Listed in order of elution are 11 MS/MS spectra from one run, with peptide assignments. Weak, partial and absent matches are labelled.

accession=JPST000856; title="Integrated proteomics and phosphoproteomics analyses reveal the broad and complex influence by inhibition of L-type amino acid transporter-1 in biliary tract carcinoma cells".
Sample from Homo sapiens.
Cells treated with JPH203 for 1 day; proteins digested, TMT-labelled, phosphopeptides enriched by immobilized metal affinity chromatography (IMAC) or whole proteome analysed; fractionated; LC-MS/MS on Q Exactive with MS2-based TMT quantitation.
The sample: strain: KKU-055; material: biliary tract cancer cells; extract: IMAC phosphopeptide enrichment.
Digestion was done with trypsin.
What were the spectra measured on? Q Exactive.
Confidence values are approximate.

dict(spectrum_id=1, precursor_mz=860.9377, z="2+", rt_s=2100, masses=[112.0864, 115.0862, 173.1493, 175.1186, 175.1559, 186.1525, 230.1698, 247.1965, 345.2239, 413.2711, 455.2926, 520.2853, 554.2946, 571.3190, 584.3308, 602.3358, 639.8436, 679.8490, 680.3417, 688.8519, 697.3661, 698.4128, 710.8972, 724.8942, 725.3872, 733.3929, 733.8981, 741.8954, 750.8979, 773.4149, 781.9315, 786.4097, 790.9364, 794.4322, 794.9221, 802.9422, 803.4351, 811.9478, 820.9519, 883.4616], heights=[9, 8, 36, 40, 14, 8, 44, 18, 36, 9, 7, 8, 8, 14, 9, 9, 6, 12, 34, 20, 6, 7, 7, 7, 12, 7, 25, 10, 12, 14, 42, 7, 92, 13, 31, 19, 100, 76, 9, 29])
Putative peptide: [TMT6plex]-S[Phospho]RERPSQPEGLR
P(correct): 99%
Bond coverage: 6 of 11; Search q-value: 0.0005
Assignments:
| m/z | ion |
|---|---|
| 811.95 | precursor-H3PO4^2 |
| 230.17 | cleaved tag |
| 175.12 | y1 |
| 345.22 | y3 |
| 883.46 | y8 |
| 571.32 | y5 |
| 584.33 | b3-H3PO4 |
| 112.09 | immonium R-NH3 |
| 554.29 | y5-NH3 |
| 520.29 | y9^2 |
| 786.41 | y7 |
| 724.89 | b11-H3PO4^2 |
| 455.29 | b2-H3PO4 |
| 639.84 | b9-H3PO4^2 |

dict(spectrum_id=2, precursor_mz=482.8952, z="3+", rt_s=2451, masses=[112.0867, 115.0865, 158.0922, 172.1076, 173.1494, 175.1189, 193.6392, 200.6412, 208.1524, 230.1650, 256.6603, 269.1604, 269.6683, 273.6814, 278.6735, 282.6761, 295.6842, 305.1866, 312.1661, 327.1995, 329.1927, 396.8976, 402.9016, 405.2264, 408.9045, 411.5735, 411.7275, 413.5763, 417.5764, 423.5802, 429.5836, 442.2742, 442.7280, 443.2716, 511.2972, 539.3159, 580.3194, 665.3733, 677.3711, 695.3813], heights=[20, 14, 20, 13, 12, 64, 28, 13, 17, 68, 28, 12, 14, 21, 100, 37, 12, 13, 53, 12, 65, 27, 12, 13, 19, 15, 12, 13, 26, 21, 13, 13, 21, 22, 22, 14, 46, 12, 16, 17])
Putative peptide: [TMT6plex]-RTS[Phospho]PSS[Phospho]LPGR
P(correct): 80%
Runners-up: [TMT6plex]-RTS[Phospho]PS[Phospho]SLPGR [10%]; [TMT6plex]-RT[Phospho]SPSS[Phospho]LPGR [5%]
Assignments (top candidate):
| m/z | ion |
|---|---|
| 278.67 | b3-H3PO4^2 |
| 329.19 | y3 |
| 175.12 | y1 |
| 312.17 | y3-NH3 |
| 193.64 | b1^2 |
| 511.30 | y5-H3PO4 |
| 112.09 | immonium R-NH3 |
| 158.09 | y1-NH3 |
| 695.38 | y7-H3PO4 |
| 442.27 | y4 |
| 327.20 | b4-H3PO4^2 |

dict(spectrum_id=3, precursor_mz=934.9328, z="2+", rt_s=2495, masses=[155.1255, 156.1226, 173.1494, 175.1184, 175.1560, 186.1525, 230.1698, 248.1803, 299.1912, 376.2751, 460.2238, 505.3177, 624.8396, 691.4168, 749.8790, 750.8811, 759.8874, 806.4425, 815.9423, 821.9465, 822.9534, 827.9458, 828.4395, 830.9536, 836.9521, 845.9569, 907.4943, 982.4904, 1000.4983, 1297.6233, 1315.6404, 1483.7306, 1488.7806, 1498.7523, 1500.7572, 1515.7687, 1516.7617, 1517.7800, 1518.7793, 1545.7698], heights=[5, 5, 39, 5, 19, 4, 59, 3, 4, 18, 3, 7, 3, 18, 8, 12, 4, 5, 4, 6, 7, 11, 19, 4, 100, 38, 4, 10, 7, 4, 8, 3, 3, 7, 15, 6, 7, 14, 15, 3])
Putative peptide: [TMT6plex]-S[Phospho]GS[Phospho]QGRTDSVEK[TMT6plex]
P(correct): 90%
Bond coverage: 6 of 11; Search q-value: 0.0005
Assignments:
| m/z | ion |
|---|---|
| 230.17 | cleaved tag |
| 376.28 | y1 |
| 691.42 | y4 |
| 505.32 | y2 |
| 806.44 | y5 |
| 907.49 | y6 |
| 624.84 | y9^2 |

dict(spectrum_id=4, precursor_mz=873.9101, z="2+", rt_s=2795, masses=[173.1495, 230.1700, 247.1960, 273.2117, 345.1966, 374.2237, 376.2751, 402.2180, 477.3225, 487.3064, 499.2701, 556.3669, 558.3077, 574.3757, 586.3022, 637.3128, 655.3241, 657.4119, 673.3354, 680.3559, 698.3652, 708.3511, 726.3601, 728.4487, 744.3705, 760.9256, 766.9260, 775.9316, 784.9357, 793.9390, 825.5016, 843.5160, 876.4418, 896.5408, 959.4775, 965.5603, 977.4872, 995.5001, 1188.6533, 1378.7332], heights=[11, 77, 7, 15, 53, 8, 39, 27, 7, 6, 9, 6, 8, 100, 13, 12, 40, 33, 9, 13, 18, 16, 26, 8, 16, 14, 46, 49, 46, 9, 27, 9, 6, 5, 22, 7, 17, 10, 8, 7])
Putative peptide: [TMT6plex]-DGPSS[Phospho]APAT[Phospho]PTK[TMT6plex]
P(correct): 95%
Bond coverage: 7 of 11
Assignments:
| m/z | ion |
|---|---|
| 574.38 | y3 |
| 230.17 | cleaved tag |
| 345.20 | b1 |
| 655.32 | b5-H3PO4 |
| 376.28 | y1 |
| 657.41 | y4-H3PO4 |
| 825.50 | y6-H3PO4 |
| 402.22 | b2 |
| 726.36 | b6-H3PO4 |
| 977.49 | y7-NH3 |
| 586.30 | b4 |
| 499.27 | b3 |
| 374.22 | a2 |
| 558.31 | a4 |
| 728.45 | y5-H3PO4 |
| 477.32 | y2 |
| 556.37 | y3-H2O |
| 896.54 | y7-H3PO4 |

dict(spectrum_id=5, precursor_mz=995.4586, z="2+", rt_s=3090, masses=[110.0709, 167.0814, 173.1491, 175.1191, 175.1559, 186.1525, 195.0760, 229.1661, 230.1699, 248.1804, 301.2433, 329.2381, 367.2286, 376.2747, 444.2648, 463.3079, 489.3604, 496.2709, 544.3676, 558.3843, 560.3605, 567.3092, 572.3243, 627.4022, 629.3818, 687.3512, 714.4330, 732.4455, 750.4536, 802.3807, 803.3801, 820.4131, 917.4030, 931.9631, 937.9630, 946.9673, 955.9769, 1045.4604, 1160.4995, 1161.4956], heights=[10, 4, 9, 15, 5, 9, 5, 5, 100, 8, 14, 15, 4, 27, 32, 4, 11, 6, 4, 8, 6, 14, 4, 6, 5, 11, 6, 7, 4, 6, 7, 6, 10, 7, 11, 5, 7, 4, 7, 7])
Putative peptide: [TMT6plex]-VDQDDDQDSSS[Phospho]LK[TMT6plex]
P(correct): 70%
Runners-up: [TMT6plex]-VDQDDDQDS[Phospho]SSLK[TMT6plex] [15%]; [TMT6plex]-VDQDDDQDSS[Phospho]SLK[TMT6plex] [15%]
Assignments (top candidate):
| m/z | ion |
|---|---|
| 230.17 | cleaved tag |
| 444.26 | b2 |
| 376.27 | y1 |
| 329.24 | b1 |
| 301.24 | a1 |
| 687.35 | b4 |
| 489.36 | y2 |
| 917.40 | b6 |
| 558.38 | y3-H3PO4 |
| 1161.50 | b8 13C |
| 1160.50 | b8 |
| 732.45 | y5-H3PO4 |
| 802.38 | b5 |
| 572.32 | b3 |
| 1045.46 | b7 |

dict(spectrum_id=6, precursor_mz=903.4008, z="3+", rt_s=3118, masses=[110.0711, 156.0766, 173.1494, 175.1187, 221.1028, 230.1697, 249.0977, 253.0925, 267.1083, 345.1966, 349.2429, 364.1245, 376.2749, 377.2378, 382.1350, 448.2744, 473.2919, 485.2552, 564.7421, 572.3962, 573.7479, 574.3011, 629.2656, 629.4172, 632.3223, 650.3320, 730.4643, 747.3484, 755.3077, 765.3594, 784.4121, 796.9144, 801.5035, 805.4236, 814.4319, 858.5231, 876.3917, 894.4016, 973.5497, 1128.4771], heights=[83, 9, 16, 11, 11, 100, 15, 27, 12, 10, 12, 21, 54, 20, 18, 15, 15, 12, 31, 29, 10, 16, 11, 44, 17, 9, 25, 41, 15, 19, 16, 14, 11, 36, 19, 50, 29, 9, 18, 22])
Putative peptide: [TMT6plex]-FAS[Phospho]DDEHDEHDENGATGPVK[TMT6plex]
P(correct): 99%
Bond coverage: 8 of 19
Assignments:
| m/z | ion |
|---|---|
| 230.17 | cleaved tag |
| 110.07 | immonium H |
| 376.27 | y1 |
| 858.52 | y7 |
| 629.42 | y4 |
| 747.35 | b5-H3PO4 |
| 564.74 | b8-H3PO4^2 |
| 572.40 | y3 |
| 876.39 | b6-H3PO4 |
| 253.09 | int(HD) |
| 730.46 | y5 |
| 1128.48 | b8-H3PO4 |
| 364.12 | int(DEH-H2O) |
| 377.24 | b1 |
| 382.14 | int(DEH) |
| 632.32 | b4-H3PO4 |
| 249.10 | int(EH-H2O) |
| 755.31 | b11-H3PO4^2 |
| 448.27 | b2 |
| 349.24 | a1 |
| 267.11 | int(EH) |
| 629.27 | b9-H3PO4^2 |
| 801.50 | y6 |

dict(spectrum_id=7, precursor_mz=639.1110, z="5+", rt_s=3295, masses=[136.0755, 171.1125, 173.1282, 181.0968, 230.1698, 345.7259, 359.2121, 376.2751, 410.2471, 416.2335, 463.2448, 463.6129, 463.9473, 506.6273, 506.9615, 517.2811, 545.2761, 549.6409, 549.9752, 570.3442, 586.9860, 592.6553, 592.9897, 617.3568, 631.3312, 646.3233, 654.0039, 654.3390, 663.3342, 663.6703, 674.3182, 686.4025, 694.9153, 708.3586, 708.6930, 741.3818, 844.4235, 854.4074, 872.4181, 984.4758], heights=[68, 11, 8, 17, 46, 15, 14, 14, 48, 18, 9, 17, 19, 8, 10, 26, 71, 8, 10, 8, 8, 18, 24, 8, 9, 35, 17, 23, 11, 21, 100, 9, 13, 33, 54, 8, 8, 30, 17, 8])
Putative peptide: [TMT6plex]-EGEEPTVYS[Phospho]DEEEPK[TMT6plex]DESARK[TMT6plex]
P(correct): 75%
Runners-up: [TMT6plex]-EGEEPTVY[Phospho]SDEEEPK[TMT6plex]DESARK[TMT6plex] [20%]
Assignments (top candidate):
| m/z | ion |
|---|---|
| 674.32 | b4 |
| 545.28 | b3 |
| 136.08 | immonium Y |
| 410.25 | y5^2 |
| 230.17 | cleaved tag |
| 646.32 | a4 |
| 854.41 | b6-H2O |
| 517.28 | a3 |
| 592.99 | y11^3 13C |
| 463.95 | y8^3 13C |
| 592.66 | y11^3 |
| 416.23 | b2 |
| 463.61 | y8^3 |
| 872.42 | b6 |
| 345.73 | y4^2 |
| 376.28 | y1 |
| 359.21 | b1 |
| 694.92 | y8^2 |
| 549.98 | y10^3 13C |
| 506.96 | y9^3 13C |
| 686.40 | y8-NH3^2 |
| 844.42 | a6 |
| 506.63 | y9^3 |
| 570.34 | int(PK[TMT6plex]D) |
| 549.64 | y10^3 |

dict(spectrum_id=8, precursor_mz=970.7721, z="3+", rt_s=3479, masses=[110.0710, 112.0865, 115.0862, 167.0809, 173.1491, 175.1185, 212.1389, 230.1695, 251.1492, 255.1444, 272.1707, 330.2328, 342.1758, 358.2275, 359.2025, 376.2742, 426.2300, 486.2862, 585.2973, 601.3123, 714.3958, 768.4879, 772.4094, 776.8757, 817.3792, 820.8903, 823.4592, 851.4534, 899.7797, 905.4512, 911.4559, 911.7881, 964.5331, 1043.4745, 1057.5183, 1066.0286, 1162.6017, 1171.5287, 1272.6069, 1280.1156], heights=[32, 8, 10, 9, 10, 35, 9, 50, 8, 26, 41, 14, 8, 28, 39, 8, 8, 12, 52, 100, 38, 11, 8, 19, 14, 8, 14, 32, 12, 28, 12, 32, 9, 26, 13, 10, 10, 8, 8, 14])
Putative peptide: [TMT6plex]-QQDLHLES[Phospho]PQRQPEYS[Phospho]PESPR
P(correct): 99%
Bond coverage: 10 of 20
Assignments:
| m/z | ion |
|---|---|
| 601.31 | b3 |
| 585.30 | y5 |
| 230.17 | cleaved tag |
| 272.17 | y2 |
| 359.20 | y3 |
| 714.40 | b4 |
| 175.12 | y1 |
| 110.07 | immonium H |
| 851.45 | b5 |
| 358.23 | b1 |
| 255.14 | y2-NH3 |
| 1043.47 | y9-H3PO4 |
| 776.88 | y13-H3PO4^2 |
| 817.38 | y7-H3PO4 |
| 330.23 | a1 |
| 823.46 | a5 |
| 486.29 | b2 |
| 1162.60 | b8-H3PO4 |
| 964.53 | b6 |
| 342.18 | y3-NH3 |
| 112.09 | immonium R-NH3 |
| 426.23 | b5^2 |
| 251.15 | int(LH) |
| 1171.53 | y10-H3PO4 |
| 772.41 | b11-H3PO4^2 |

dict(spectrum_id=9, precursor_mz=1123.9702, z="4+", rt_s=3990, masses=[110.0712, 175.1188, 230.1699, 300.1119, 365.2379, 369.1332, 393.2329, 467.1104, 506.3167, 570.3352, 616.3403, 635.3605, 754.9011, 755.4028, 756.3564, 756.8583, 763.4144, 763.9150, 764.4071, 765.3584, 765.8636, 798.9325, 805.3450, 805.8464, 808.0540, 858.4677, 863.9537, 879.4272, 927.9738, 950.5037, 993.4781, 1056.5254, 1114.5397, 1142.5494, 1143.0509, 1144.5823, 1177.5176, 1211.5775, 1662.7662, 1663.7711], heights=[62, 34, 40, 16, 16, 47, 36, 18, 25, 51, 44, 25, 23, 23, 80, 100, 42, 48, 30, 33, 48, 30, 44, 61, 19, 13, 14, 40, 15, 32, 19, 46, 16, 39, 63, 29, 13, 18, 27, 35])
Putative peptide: [TMT6plex]-YLEEDNS[Phospho]DES[Phospho]DAEGEHGDGAEEEAPPAGPRPGPEPAGLGR
P(correct): 90%
Bond coverage: 14 of 39; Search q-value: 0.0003
Assignments:
| m/z | ion |
|---|---|
| 1143.05 | y24^2 13C |
| 110.07 | immonium H |
| 570.34 | y6 |
| 763.92 | y16^2 13C |
| 1056.53 | y22^2 |
| 763.41 | y16^2 |
| 230.17 | cleaved tag |
| 879.43 | b5 |
| 1142.55 | y24^2 |
| 393.23 | b1 |
| 175.12 | y1 |
| 950.50 | y10 |
| 798.93 | y17^2 |
| 764.41 | b4 |
| 635.36 | b3 |
| 506.32 | b2 |
| 755.40 | y16-NH3^2 13C |
| 754.90 | y16-NH3^2 |
| 993.48 | b6 |
| 365.24 | a1 |
| 927.97 | y19^2 |
| 1177.52 | b8-H3PO4 |

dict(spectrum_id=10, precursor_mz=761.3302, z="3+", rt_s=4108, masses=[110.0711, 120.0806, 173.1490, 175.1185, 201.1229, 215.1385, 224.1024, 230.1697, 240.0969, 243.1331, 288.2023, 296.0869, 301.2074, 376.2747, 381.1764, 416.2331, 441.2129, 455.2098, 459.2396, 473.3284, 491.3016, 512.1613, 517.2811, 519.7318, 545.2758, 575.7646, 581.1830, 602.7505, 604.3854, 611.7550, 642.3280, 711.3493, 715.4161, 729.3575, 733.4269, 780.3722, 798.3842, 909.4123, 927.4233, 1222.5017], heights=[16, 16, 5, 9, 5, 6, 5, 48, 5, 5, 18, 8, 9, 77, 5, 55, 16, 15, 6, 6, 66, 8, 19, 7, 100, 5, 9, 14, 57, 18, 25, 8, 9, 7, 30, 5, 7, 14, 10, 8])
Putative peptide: [TMT6plex]-ADEPSS[Phospho]EES[Phospho]DLEIDK[TMT6plex]
P(correct): 95%
Runners-up: [TMT6plex]-ADEPS[Phospho]SEES[Phospho]DLEIDK[TMT6plex] [5%]
Bond coverage: 9 of 14; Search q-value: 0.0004
Assignments (top candidate):
| m/z | ion |
|---|---|
| 545.28 | b3 |
| 376.27 | y1 |
| 491.30 | y2 |
| 604.39 | y3 |
| 416.23 | b2 |
| 230.17 | cleaved tag |
| 733.43 | y4 |
| 642.33 | b4 |
| 517.28 | a3 |
| 927.42 | b7-H3PO4 |
| 301.21 | b1 |
| 715.42 | y4-H2O |
| 711.35 | b5-H2O |
| 729.36 | b5 |
| 798.38 | b6-H3PO4 |
| 215.14 | int(LE-CO) |
| 243.13 | int(LE) |

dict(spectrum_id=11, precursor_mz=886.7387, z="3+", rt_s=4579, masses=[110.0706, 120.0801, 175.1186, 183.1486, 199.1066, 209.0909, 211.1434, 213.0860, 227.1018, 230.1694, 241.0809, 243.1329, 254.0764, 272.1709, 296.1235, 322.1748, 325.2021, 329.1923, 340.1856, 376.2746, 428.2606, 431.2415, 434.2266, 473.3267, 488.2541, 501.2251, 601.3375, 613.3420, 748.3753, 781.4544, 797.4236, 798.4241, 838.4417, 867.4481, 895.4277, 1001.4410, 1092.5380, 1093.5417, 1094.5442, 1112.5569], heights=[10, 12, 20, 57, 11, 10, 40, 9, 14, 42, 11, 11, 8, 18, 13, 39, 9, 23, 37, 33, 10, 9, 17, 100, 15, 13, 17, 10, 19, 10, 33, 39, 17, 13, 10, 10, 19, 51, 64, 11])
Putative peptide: [TMT6plex]-EELM[Oxidation]SS[Phospho]DLEETAGSTS[Phospho]IPK[TMT6plex]
P(correct): 15%
Runners-up: [TMT6plex]-EELM[Oxidation]SS[Phospho]DLEETAGS[Phospho]TSIPK[TMT6plex] [10%]; [TMT6plex]-EELM[Oxidation]S[Phospho]SDLEETAGSTS[Phospho]IPK[TMT6plex] [10%]; [TMT6plex]-EELM[Oxidation]SS[Phospho]DLEETAGST[Phospho]SIPK[TMT6plex] [10%]; other [55%]
Assignments (top candidate):
| m/z | ion |
|---|---|
| 473.33 | y2 |
| 230.17 | cleaved tag |
| 376.27 | y1 |
| 748.38 | b4 |
| 601.34 | b3 |
| 488.25 | b2 |